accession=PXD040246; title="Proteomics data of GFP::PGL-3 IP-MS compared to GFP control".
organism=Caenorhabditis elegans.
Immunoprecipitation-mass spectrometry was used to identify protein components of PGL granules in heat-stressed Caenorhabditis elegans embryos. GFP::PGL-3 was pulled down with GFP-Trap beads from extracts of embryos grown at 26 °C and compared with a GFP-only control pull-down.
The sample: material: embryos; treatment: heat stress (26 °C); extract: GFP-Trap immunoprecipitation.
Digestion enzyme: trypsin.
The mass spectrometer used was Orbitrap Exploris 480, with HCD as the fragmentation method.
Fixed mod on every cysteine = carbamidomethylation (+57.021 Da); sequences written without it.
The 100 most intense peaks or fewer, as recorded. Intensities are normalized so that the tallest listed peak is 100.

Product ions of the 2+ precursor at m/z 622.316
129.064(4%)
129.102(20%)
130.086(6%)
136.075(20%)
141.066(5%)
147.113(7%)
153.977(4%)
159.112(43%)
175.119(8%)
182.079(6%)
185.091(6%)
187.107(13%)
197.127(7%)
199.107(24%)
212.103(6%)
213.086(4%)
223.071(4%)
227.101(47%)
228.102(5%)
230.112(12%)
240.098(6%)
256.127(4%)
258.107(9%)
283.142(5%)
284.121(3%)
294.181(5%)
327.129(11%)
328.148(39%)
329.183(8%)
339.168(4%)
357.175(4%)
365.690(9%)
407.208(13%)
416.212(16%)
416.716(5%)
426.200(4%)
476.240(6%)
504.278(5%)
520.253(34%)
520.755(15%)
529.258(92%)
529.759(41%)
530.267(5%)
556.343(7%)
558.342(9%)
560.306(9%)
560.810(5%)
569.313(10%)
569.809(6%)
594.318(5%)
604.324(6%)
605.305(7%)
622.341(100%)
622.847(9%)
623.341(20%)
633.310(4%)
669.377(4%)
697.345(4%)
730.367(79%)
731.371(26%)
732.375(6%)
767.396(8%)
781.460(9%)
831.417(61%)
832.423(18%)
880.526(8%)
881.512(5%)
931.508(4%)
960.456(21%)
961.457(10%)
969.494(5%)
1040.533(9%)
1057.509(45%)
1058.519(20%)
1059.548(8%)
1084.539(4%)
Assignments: 175.119 = y1; 504.278 = y4; 633.310 = y5; 730.367 = y6; 365.690 = y6++; 831.417 = y7; 416.212 = y7++; 960.456 = y8; 1057.509 = y9; 529.258 = y9++; 187.107 = b2; 357.175 = y6-NH3++; 407.208 = y7-H2O++; 520.253 = y9-H2O++; 159.112 = a2; 197.127 = internal VP; 199.107 = internal TP; 227.101 = internal PE; 328.148 = internal PET; 228.102 = internal PE isotope; 416.716 = y7++ isotope; 520.755 = y9-H2O++ isotope; 529.759 = y9++ isotope; 731.371 = y6 isotope; 732.375 = y6 2nd isotope; 832.423 = y7 isotope; 961.457 = y8 isotope; 1058.519 = y9 isotope
Ranking:
- SVPETPEESIR [fairly confident]
Monoisotopic mass: 1242.6092 Da
Bond coverage: 7 of 10
Neutral mass: 1242.617 Da
Stretches of unproven order: S1-V2, E8-I10